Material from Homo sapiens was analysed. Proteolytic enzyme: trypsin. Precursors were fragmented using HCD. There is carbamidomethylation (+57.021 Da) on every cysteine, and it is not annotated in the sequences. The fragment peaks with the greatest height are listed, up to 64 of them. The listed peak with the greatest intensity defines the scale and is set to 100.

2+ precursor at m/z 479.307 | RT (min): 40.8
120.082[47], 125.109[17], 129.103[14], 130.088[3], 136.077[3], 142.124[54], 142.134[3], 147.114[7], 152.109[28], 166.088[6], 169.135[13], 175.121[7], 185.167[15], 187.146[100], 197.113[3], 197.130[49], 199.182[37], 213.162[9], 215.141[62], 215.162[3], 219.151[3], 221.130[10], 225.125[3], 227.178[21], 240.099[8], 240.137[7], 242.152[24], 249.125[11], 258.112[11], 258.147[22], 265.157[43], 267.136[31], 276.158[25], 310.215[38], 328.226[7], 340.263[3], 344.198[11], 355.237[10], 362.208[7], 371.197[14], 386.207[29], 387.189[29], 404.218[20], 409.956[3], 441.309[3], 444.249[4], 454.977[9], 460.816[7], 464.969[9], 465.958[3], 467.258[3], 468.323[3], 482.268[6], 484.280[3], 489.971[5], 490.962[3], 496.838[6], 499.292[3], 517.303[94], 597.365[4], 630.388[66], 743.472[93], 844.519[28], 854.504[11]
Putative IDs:
* LTLILQEK | 99%
Mods: none | Formula: C44H80N10O13 | Intensity explained: 67% | From protein: Protein BTG3 (BTG3, Q14201) | Location: 34-41
What each peak is:
129.103 → y1-H2O
130.088 → y1-NH3
147.114 → y1
187.146 → a2
197.130 → b2-H2O
199.182 → internal LI-CO
215.141 → b2
227.178 → internal LI
240.099 → internal QE-H2O
242.152 → internal LQ
258.112 → internal QE
258.147 → y2-H2O
276.158 → y2
310.215 → b3-H2O
328.226 → b3
340.263 → internal LIL
355.237 → internal ILQ
371.197 → internal LQE
386.207 → y3-H2O
387.189 → y3-NH3
404.218 → y3
441.309 → b4
468.323 → internal LILQ
484.280 → internal ILQE
499.292 → y4-H2O
517.303 → y4
630.388 → y5
743.472 → y6
844.519 → y7